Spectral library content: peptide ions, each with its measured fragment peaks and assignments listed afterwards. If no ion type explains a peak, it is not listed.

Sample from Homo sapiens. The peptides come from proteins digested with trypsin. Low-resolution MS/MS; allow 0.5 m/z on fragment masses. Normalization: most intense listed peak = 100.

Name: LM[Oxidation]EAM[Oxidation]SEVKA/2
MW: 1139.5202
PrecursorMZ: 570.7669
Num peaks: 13
201.03 4 y2-NH3
261.02 14 b2
317.18 24 y3
390.27 12 b3
561.60 79 p-H2O^2+
695.32 7 b6
751.30 28 y7
752.42 5 y7 iso1
824.32 15 b7
880.39 100 y8
881.45 43 y8 iso1
923.39 35 b8
924.40 20 b8 iso1
How sure: 0.99

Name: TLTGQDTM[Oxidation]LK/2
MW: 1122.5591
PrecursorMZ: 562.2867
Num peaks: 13
187.03 3 a2
215.02 6 b2
316.03 3 b3
407.31 3 y3
455.27 30 y8^2+
553.40 100 p-H2O^2+
623.50 7 y5
751.37 3 y6
808.30 6 y7
909.51 27 y8
910.37 13 y8 iso1
959.49 2 b9-H2O
960.32 2 b9-H2O iso1
How sure: 0.99

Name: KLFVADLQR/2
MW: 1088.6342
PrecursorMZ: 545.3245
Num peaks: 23
175.08 5 y1
224.14 4 b2-H2O
225.18 5 b2-NH3
242.19 5 b2
303.10 5 y2
371.18 9 b3-H2O
389.12 9 b3
416.26 30 y3
417.21 6 y3 iso1
531.15 22 y4
535.94 61 p-H2O^2+
602.27 39 y5
603.32 12 y5 iso1
674.32 25 b6
675.32 12 b6 iso1
701.36 30 y6
702.35 12 y6 iso1
787.40 4 b7
848.44 100 y7
849.43 44 y7 iso1
915.55 6 b8
961.48 60 y8
962.48 26 y8 iso1
How sure: 0.99

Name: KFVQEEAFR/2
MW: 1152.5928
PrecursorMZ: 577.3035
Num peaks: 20
258.25 6 b2-H2O
276.17 10 b2
322.29 8 y2
357.30 18 b3-H2O
375.17 16 b3
393.23 14 y3
568.02 64 p-H2O^2+
615.38 8 b5-NH3
632.44 6 b5
651.42 32 y5
652.33 9 y5 iso1
761.47 15 b6
762.36 17 y6-NH3
779.42 69 y6
780.41 25 y6 iso1
878.47 100 y7
879.46 42 y7 iso1
1007.58 10 y8-H2O
1025.50 94 y8
1026.52 50 y8 iso1
How sure: 0.99

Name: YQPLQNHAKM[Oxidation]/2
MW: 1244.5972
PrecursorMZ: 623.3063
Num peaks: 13
275.07 7 b2-NH3
291.97 19 b2
365.09 3 y3
477.81 100 y8^2+
613.95 59 p-H2O^2+
881.40 2 b7
882.58 1 b7 iso1
937.49 5 y8-NH3
952.42 4 b8
953.57 3 b8 iso1
954.42 82 y8
955.42 53 y8 iso1
1080.53 3 b9
How sure: 0.99

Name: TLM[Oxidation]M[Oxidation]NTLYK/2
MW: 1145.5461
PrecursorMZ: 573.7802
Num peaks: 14
197.10 7 b2-H2O
310.24 11 y2
423.46 5 y3
466.85 100 y7^2+
564.68 72 p-H2O^2+
638.40 4 y5
785.49 10 y6
786.47 6 y6 iso1
819.46 6 b7-H2O
932.49 42 y7
933.42 20 y7 iso1
982.62 9 b8-H2O
1000.53 17 b8
1001.55 8 b8 iso1
How sure: 0.99